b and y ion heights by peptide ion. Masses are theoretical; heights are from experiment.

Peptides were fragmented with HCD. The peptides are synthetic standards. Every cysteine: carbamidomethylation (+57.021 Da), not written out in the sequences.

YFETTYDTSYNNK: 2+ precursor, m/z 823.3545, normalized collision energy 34
147.113 (352)[y1] 261.156 (375)[y2] 311.139 (999)[b2] 375.199 (698)[y3] 440.182 (220)[b3]
538.262 (454)[y4] 625.294 (404)[y5] 726.342 (396)[y6] 841.369 (539)[y7] 1004.432 (537)[y8]
1105.480 (329)[y9] 1206.527 (419)[y10] 1335.570 (303)[y11]

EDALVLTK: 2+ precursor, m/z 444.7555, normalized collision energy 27
147.113 (211)[y1] 230.660 (5)[y4(2+)] 245.077 (106)[b2] 248.160 (502)[y2] 287.202 (34)[y5(2+)]
316.114 (54)[b3] 322.721 (25)[y6(2+)] 361.245 (859)[y3] 380.234 (4)[y7(2+)] 429.198 (16)[b4]
460.313 (999)[y4] 528.266 (6)[b5] 573.397 (339)[y5] 644.434 (329)[y6] 759.461 (87)[y7]

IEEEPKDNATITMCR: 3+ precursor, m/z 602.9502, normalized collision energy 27
175.119 (512)[y1] 243.134 (767)[b2] 466.190 (188)[y3] 567.238 (999)[y4] 653.816 (914)[y11(2+)]
680.322 (479)[y5] 718.337 (180)[y12(2+)] 781.370 (206)[y6] 782.858 (913)[y13(2+)] 847.380 (668)[y14(2+)]
1127.521 (241)[b10]

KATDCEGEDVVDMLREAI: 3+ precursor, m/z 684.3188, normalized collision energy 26
132.102 (259)[y1] 203.139 (96)[y2] 301.187 (27)[b3] 332.182 (37)[y3] 416.214 (41)[b4]
446.179 (62)[b8(2+)] 473.755 (65)[y8(2+)] 488.283 (177)[y4] 503.693 (321)[b9(2+)] 553.227 (171)[b10(2+)]
601.367 (265)[y5] 602.761 (66)[b11(2+)] 660.275 (103)[b12(2+)] 705.287 (80)[b6] 732.407 (231)[y6]
762.309 (32)[b7] 847.434 (999)[y7] 860.387 (133)[b15(2+)] 891.351 (117)[b8] 924.909 (434)[b16(2+)]
946.503 (453)[y8] 960.427 (540)[b17(2+)] 1006.378 (620)[b9] 1105.447 (407)[b10] 1160.598 (29)[y10]
1319.542 (56)[b12]

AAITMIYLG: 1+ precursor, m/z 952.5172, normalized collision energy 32
256.166 (145)[b3] 352.187 (128)[y3] 357.213 (377)[b4] 488.254 (999)[b5] 601.338 (346)[b6]
764.401 (155)[b7]

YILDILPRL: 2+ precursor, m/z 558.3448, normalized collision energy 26
277.155 (378)[b2] 288.203 (6)[y2] 306.216 (4)[y5(2+)] 385.256 (134)[y3] 390.239 (43)[b3]
420.271 (28)[y7(2+)] 476.813 (7)[y8(2+)] 498.340 (162)[y4] 505.266 (86)[b4] 611.424 (198)[y5]
618.350 (35)[b5] 726.451 (371)[y6] 731.434 (10)[b6] 839.535 (999)[y7] 952.619 (38)[y8]

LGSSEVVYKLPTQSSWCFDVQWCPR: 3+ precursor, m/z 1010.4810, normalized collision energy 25
171.113 (125)[b2] 175.119 (73)[y1] 258.145 (105)[b3] 272.172 (755)[y2] 345.177 (34)[b4]
432.202 (999)[y3] 474.219 (257)[b5] 573.288 (421)[b6] 618.282 (870)[y4] 634.271 (172)[y9(2+)]
672.356 (396)[b7] 701.882 (92)[b13(2+)] 727.311 (172)[y10(2+)] 745.398 (58)[b14(2+)] 746.340 (913)[y5]
788.914 (85)[b15(2+)] 835.420 (256)[b8] 845.409 (528)[y6] 878.372 (54)[y13(2+)] 881.954 (84)[b16(2+)]
960.436 (787)[y7] 961.969 (97)[b17(2+)] 963.515 (232)[b9] 977.422 (535)[y15(2+)] 1033.964 (266)[y16(2+)]
1035.504 (62)[b18(2+)] 1076.599 (749)[b10] 1093.017 (90)[b19(2+)] 1098.012 (273)[y17(2+)] 1107.504 (807)[y8]
1142.551 (73)[b20(2+)] 1173.651 (44)[b11] 1179.543 (548)[y18(2+)] 1206.581 (38)[b21(2+)] 1229.078 (599)[y19(2+)]
1267.535 (940)[y9] 1274.699 (92)[b12] 1278.612 (277)[y20(2+)] 1299.620 (49)[b22(2+)] 1343.133 (108)[y21(2+)]
1379.636 (42)[b23(2+)] 1386.649 (71)[y22(2+)] 1402.758 (87)[b13] 1453.614 (309)[y10] 1458.676 (55)[y24(2+)]
1489.790 (63)[b14] 1540.646 (141)[y11] 1576.822 (109)[b15] 1627.678 (152)[y12] 1953.837 (79)[y15]